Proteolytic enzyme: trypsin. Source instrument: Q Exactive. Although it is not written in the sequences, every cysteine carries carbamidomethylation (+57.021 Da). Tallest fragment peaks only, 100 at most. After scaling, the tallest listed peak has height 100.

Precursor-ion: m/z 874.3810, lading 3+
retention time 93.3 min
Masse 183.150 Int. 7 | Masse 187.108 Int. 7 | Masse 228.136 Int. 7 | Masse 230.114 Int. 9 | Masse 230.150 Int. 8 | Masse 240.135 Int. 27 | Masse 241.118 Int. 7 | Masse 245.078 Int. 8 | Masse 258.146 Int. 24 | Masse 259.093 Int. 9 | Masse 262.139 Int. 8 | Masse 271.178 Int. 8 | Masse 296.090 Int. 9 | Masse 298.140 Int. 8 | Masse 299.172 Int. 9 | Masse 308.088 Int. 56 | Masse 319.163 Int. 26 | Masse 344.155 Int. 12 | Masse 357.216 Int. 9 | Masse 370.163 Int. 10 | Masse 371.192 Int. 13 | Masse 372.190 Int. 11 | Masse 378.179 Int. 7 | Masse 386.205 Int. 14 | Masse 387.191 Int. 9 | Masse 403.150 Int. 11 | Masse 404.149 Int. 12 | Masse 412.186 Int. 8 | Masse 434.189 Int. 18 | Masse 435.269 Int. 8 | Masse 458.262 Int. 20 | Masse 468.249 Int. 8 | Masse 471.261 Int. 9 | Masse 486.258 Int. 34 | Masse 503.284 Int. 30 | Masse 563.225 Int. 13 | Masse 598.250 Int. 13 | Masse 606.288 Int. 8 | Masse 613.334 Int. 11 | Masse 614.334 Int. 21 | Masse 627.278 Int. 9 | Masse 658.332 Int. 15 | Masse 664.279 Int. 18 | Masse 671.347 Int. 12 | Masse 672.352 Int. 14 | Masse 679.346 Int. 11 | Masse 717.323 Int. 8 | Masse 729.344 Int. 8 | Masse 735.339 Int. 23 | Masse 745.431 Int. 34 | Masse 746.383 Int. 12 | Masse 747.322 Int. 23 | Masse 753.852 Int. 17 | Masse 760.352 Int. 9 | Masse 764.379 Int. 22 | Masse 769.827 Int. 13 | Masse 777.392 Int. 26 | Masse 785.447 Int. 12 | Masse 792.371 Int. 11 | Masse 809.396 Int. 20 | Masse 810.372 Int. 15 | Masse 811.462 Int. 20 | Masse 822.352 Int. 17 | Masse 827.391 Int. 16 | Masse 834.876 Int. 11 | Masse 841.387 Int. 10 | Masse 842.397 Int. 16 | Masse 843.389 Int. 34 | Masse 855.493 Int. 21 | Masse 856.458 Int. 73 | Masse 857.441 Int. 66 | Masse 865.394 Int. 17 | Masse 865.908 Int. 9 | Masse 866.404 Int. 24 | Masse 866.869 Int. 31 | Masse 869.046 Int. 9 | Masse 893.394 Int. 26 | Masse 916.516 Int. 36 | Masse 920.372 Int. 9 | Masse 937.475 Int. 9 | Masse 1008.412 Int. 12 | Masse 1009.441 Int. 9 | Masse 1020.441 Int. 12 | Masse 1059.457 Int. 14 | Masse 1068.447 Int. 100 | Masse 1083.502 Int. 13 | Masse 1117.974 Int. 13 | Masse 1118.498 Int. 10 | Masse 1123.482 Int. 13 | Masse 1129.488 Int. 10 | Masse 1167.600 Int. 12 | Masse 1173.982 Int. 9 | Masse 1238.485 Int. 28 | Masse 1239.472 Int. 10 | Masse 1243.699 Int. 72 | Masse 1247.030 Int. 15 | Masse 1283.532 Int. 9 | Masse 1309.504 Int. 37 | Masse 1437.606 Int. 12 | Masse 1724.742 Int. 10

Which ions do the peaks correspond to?
- ASA internal, 230.11
- a2, 230.15
- b2-H2O, 240.14
- b2-NH3, 241.12
- b2, 258.15
- y2, 262.14
- PAE internal, 298.14
- y3, 319.16
- b3-NH3, 370.16
- b3, 387.19
- TEDG internal, 403.15
- PAEN internal, 412.19
- y4, 434.19
- a4, 458.26
- b4-H2O, 468.25
- b4, 486.26
- y5, 563.23
- PAENGE internal, 598.25
- y6, 664.28
- y15++, 769.83
- y8, 822.35
- y9, 893.39
- y10, 1008.41
- y21-H2O++, 1059.46
- y21++, 1068.45
- b10, 1083.50
- y22++, 1117.97
- y23-NH3++, 1173.98
- y12, 1238.49
- y24++, 1247.03
- y13, 1309.50
- y14, 1437.61
- y17, 1724.74

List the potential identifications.
KEEVPAENGETKADDDASATEDGDK
How sure: almost certain